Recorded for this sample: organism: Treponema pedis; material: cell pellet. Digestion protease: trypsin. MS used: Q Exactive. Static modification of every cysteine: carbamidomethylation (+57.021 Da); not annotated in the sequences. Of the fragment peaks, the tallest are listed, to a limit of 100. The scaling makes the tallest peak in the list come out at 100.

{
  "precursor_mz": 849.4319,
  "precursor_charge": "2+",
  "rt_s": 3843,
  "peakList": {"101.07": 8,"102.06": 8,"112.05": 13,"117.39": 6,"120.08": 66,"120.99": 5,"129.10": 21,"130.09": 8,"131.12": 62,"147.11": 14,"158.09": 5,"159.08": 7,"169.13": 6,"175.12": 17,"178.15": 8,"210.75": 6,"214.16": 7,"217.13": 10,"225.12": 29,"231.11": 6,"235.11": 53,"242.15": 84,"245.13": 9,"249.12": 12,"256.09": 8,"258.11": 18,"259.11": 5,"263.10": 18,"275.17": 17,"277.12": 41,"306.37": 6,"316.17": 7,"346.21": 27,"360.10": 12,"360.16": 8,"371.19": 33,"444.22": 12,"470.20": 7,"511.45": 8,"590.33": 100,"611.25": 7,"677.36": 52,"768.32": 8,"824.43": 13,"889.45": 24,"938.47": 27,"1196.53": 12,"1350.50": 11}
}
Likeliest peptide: LQEFELNFSPFAGAK (99%)
Mods: none | Precursor error: +1.9 ppm | Share of listed intensity explained: 71% | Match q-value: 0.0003 | Order not fixed by the main ion series: L1-Q2, F4-L6, P10-F11, G13-A14
Identified fragments:
147.11	y1
275.17	y3
346.21	y4
590.33	y6
677.36	y7
824.43	y8
938.47	y9
242.15	b2
371.19	b3
129.10	y1-H2O
130.09	y1-NH3
225.12	b2-NH3
214.16	a2
217.13	internal PF-CO
235.11	internal FS
245.13	internal PF
249.12	internal EF-CO
258.11	internal QE
259.11	internal EF-H2O
277.12	internal EF
316.17	internal PFA
444.22	internal PFAGA
101.07	imm Q
102.06	imm E
120.08	imm F